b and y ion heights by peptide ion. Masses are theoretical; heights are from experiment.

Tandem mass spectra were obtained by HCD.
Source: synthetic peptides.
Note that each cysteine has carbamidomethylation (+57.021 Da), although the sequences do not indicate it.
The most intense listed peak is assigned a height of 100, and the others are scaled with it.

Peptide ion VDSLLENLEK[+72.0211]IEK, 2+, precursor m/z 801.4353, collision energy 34
147.11 24 y1
215.10 79 b2
276.16 20 y2
302.13 91 b3
389.24 28 y3
415.22 16 b4
589.36 56 y4
694.39 2 y11^2+
718.40 44 y5
831.48 27 y6
945.53 61 y7
1074.57 100 y8
1187.65 77 y9
1300.74 10 y10
1387.77 16 y11
1502.79 9 y12

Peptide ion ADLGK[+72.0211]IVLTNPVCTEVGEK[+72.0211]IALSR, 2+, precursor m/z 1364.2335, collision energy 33
175.12 48 y1
262.15 21 y2
300.16 19 b3
357.18 17 b4
375.24 20 y3
446.27 54 y4
557.29 100 b5
559.36 24 y5
670.38 74 b6
759.47 46 y6
769.45 31 b7
882.53 9 b8
888.51 10 y7
945.54 58 y8
1044.60 36 y9
1173.65 16 y10
1274.70 37 y11

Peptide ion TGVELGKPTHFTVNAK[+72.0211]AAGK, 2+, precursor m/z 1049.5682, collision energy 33
147.11 10 y1
159.08 19 b2
204.13 39 y2
258.14 56 b3
275.17 55 y3
346.21 69 y4
387.19 87 b4
500.27 24 b5
546.32 27 y5
557.29 11 b6
617.36 16 y6
684.37 5 b13^2+
685.39 13 b7
707.38 7 y13^2+
731.40 30 y7
741.39 16 b14^2+
771.43 7 y14^2+
776.91 12 b15^2+
782.44 5 b8
799.94 9 y15^2+
830.47 12 y8
856.48 11 y16^2+
876.97 9 b16^2+
883.49 4 b9
912.49 8 b17^2+
931.52 27 y9
1020.55 12 b10
1078.59 18 y10
1167.62 11 b11
1215.65 17 y11
1268.66 14 b12
1316.70 9 y12
1367.73 19 b13
1413.75 100 y13
1481.77 10 b14
1541.84 7 y14
1552.81 14 b15
1598.86 25 y15
1711.95 9 y16
1752.93 14 b16
1823.96 9 b17

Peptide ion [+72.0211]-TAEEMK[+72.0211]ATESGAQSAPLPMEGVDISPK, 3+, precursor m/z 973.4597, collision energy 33
147.11 10 y1
244.17 9 y2
245.11 12 b2
331.20 7 y3
374.16 30 b3
503.20 69 b4
536.77 13 y10^2+
559.31 14 y5
634.24 30 b5
715.40 6 y7
834.35 12 b6
844.44 13 y8
905.39 8 b7
1072.53 61 y10
1282.67 100 y12
1353.71 10 y13
1440.74 13 y14

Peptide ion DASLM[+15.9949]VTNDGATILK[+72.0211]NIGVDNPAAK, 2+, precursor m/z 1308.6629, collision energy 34
147.11 9 y1
187.07 10 b2
218.15 20 y2
274.10 26 b3
289.19 9 y3
386.24 81 y4
387.19 32 b4
500.28 51 y5
534.22 36 b5
615.31 35 y6
633.29 10 b6
714.38 14 y7
771.40 100 y8
884.48 18 y9
998.53 52 y10
1198.64 33 y11
1215.63 13 y23^2+
1311.73 31 y12
1424.81 13 y13
1525.86 16 y14

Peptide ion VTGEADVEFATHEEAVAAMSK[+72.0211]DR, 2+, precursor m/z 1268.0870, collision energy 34
175.12 100 y1
201.12 28 b2
573.25 36 b6
708.33 47 y12^2+
708.33 47 y5
779.37 41 y6
850.41 73 y7
1020.51 51 y9
1149.56 72 y10
1278.60 59 y11
1415.66 59 y12
1516.71 26 y13
1587.74 39 y14